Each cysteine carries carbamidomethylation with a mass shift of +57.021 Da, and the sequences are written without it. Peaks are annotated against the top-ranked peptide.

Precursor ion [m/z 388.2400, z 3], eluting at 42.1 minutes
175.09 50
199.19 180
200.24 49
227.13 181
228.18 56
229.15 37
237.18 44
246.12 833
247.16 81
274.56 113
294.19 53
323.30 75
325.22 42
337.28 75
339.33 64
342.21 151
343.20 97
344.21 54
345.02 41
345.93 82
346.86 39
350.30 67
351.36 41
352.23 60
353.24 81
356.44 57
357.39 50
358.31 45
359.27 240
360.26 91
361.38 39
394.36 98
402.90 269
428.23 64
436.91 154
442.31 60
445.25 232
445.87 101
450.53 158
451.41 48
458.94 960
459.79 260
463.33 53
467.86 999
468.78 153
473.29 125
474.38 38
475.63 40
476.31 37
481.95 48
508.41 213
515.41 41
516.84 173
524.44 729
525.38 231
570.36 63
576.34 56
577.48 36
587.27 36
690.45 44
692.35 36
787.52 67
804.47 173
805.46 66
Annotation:
175.09,y1 +R
246.12,y2 +A
359.27,y3 +I
473.29,y4 +N
587.27,y5 +N
294.19,y5 2+
350.30,b3 +IVH
463.33,b4 +L
576.34,b5 +L
690.45,b6 +N
345.93,b6 2+
804.47,b7 +N
402.90,b7 2+
458.94,b8 2+ +I
445.25,b4-H2O
450.53,b8-H2O 2+
342.21,y3-NH3 or y6-NH3 2+
474.38,y4 M+1
805.46,b7 M+1
Hits:
  IVHLLNNIAR | 0.99
Modifications: none
Calculated mass: 1161.6982 Da
Cleavages seen: 7 of 9
Source protein: ABC transporter (TCDM_08166, V5D8T8)
Residues: 252-261
Protein's organism: Trypanosoma cruzi
Measured neutral mass: 1161.698 Da

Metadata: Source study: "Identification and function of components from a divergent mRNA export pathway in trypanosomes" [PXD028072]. The sample analysed here came from Trypanosoma cruzi Dm28c. Experimental condition: strain: Dm28c; genotype: wild type. Protease used: trypsin. Recorded on LTQ Orbitrap XL ETD. Fragment m/z values are accurate only to about 0.5.